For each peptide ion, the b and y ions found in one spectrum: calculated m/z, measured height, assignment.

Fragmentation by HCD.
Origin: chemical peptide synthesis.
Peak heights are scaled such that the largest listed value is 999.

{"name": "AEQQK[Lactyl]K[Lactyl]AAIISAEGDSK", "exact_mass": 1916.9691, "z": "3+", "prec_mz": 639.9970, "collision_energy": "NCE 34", "moz": [147.113,201.087,234.145,329.146,349.172,403.698,406.193,429.222,457.204,464.740,500.259,535.236,606.273,657.320,693.305,806.389,857.436,859.452,919.473,928.473,990.510,999.511,1061.547,1112.595], "abundance": [92,112,291,56,36,23,249,304,66,219,55,251,339,266,999,773,212,13,271,197,178,336,85,56], "ann": ["y1","b2","y2","b3","y3","y8^2+","y4","b6^2+","b4","b7^2+","b8^2+","y5","y6","b5","y7","y8","b6","y15^2+","y9","b7","y10","b8","y11","b9"]}

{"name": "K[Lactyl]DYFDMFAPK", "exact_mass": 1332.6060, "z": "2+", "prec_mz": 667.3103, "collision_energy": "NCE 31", "moz": [147.113,244.166,297.159,315.203,316.150,462.271,479.214,593.312,708.339,741.309,855.407,1018.470,1133.497], "abundance": [180,999,6,253,545,92,300,97,154,51,191,242,151], "ann": ["y1","y2","y5^2+","y3","b2","y4","b3","y5","y6","b5","y7","y8","y9"]}

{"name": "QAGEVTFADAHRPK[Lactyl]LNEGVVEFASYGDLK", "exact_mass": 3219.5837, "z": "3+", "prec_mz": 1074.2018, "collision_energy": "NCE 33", "moz": [147.113,200.103,260.197,386.167,432.245,595.309,682.341,753.378,900.446,1029.489,1128.557,1244.627,1284.647,1318.161,1368.685], "abundance": [923,929,999,287,581,414,780,673,475,476,364,428,292,269,263], "ann": ["y1","b2","y2","b4","y4","y5","y6","y7","y8","y9","y10","y22^2+","y12","y23^2+","y24^2+"]}

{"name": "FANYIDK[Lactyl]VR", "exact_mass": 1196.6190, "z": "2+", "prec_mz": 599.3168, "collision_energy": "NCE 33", "moz": [175.119,219.113,333.156,474.303,589.330,702.414,865.478,979.521,1050.558], "abundance": [999,202,145,128,300,367,189,260,103], "ann": ["y1","b2","b3","y3","y4","y5","y6","y7","y8"]}

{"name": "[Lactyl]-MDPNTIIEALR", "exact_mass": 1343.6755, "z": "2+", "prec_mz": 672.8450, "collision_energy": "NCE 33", "moz": [175.119,288.203,359.240,488.283,513.801,571.314,601.367,714.451,815.499,929.541,1026.594,1141.621], "abundance": [275,75,178,364,266,34,889,387,348,305,999,628], "ann": ["y1","y2","y3","y4","y9^2+","y10^2+","y5","y6","y7","y8","y9","y10"]}

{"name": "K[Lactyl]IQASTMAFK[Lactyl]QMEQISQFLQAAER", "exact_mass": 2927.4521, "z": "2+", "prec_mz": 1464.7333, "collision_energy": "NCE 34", "moz": [175.119,375.199,446.236,513.303,574.294,687.378,834.447,1049.537,1050.529,1162.621,1290.680,1678.822], "abundance": [967,544,679,583,601,799,547,953,999,478,526,528], "ann": ["y1","y3","y4","b4","y5","y6","y7","y9","b9","y10","y11","y14"]}

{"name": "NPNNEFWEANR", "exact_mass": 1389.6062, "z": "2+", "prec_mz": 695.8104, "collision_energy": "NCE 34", "moz": [175.119,212.103,289.162,326.146,360.199,440.189,489.242,569.231,638.789,675.321,822.389,951.432,1031.422,1065.475,1179.518,1276.571], "abundance": [691,544,105,168,468,42,634,47,150,999,894,381,45,837,390,51], "ann": ["y1","b2","y2","b3","y3","b4","y4","b5","y10^2+","y5","y6","y7","b8","y8","y9","y10"]}

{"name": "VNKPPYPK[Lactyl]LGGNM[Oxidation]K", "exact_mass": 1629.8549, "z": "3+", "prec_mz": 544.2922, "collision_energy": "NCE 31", "moz": [147.113,214.119,268.663,294.148,318.163,342.214,398.721,408.191,439.266,465.213,466.747,498.779,522.234,536.319,548.279,555.321,583.832,596.805,635.318,645.332,669.364,699.382,709.379,766.401,796.435,835.434,932.487,996.551,1095.550,1192.603,1289.656], "abundance": [166,150,38,52,57,31,14,31,79,92,470,69,442,69,27,7,2,44,300,999,17,143,84,58,43,96,260,74,33,74,233], "ann": ["y1","b2","b5^2+","y2","y6^2+","b3","b7^2+","y3","b4","y4","y8^2+","b8^2+","y5","b5","y9^2+","b9^2+","b10^2+","y10^2+","y6","y11^2+","b12^2+","b6","y12^2+","y13^2+","b7","y7","y8","b8","y9","y10","y11"]}

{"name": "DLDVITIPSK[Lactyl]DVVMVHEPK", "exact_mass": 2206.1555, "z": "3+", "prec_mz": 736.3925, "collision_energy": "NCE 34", "moz": [147.113,187.108,229.118,244.166,344.145,373.208,443.214,510.267,609.336,627.332,670.848,719.374,740.376,775.916,839.444,938.513,1053.540,1253.656,1340.688,1437.741], "abundance": [125,158,519,270,999,46,178,116,86,32,71,915,135,100,102,65,173,48,119,566], "ann": ["y1","y3^2+","b2","y2","b3","y3","b4","y4","y5","y10^2+","y11^2+","y12^2+","y6","y13^2+","y7","y8","y9","y10","y11","y12"]}

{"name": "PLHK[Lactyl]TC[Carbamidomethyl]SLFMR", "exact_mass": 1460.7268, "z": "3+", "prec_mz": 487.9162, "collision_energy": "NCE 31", "moz": [175.119,211.144,227.118,274.663,283.660,306.159,325.187,348.203,453.228,548.319,566.312,649.367,653.344], "abundance": [999,54,70,124,30,356,76,149,750,102,332,114,292], "ann": ["y1","b2","y3^2+","b4^2+","y4^2+","y2","b5^2+","b3","y3","b4","y4","b5","y5"]}

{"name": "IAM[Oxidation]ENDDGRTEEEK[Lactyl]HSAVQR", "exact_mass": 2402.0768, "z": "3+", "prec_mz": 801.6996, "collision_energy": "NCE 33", "moz": [175.119,185.128,303.178,332.164,349.191,402.246,449.249,461.206,473.283,513.770,560.315,578.291,690.276,693.336,697.374,771.387,799.898,805.303,857.411,897.490,914.925,922.392,971.946,1001.426,1018.426,1026.533,1036.467,1109.985,1114.990,1145.504,1155.575,1248.516,1377.559,1385.666,1506.601,1706.717], "abundance": [617,499,912,200,347,76,185,21,261,75,771,39,23,49,625,37,930,27,565,168,408,59,783,36,35,113,999,410,96,330,93,30,45,49,66,46], "ann": ["y1","b2","y2","b3","y6^2+","y3","y7^2+","b4","y4","y8^2+","y5","y9^2+","b6","y11^2+","y6","y12^2+","y13^2+","b7","y14^2+","y7","y15^2+","b15^2+","y16^2+","b17^2+","b9","y8","y17^2+","y18^2+","b19^2+","y19^2+","y9","b11","b12","y11","b13","b14"]}

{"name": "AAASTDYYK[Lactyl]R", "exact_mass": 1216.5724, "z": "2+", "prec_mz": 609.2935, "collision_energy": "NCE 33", "moz": [143.081,175.119,214.119,301.151,375.235,408.698,459.222,502.738,517.225,538.256,538.298,701.362,816.389,917.436,1004.468,1075.505,1146.543], "abundance": [845,227,284,63,160,13,32,13,12,9,406,803,772,710,999,655,56], "ann": ["b2","y1","b3","b4","y2","y5^2+","y6^2+","y7^2+","b6","y8^2+","y3","y4","y5","y6","y7","y8","y9"]}

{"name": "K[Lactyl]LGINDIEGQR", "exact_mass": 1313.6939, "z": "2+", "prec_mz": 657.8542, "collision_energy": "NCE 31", "moz": [175.119,303.178,314.207,357.195,359.180,360.199,371.229,472.743,478.258,489.242,557.796,598.356,602.326,713.383,717.353,826.467,831.396,944.480,1001.501,1012.531,1114.585,1140.589], "abundance": [228,20,270,25,17,193,352,18,6,129,14,18,213,14,75,3,530,112,999,3,215,7], "ann": ["y1","y2","b2","b6^2+","y6^2+","y3","b3","y8^2+","b8^2+","y4","y10^2+","b5","y5","b6","y6","b7","y7","y8","y9","b9","y10","b10"]}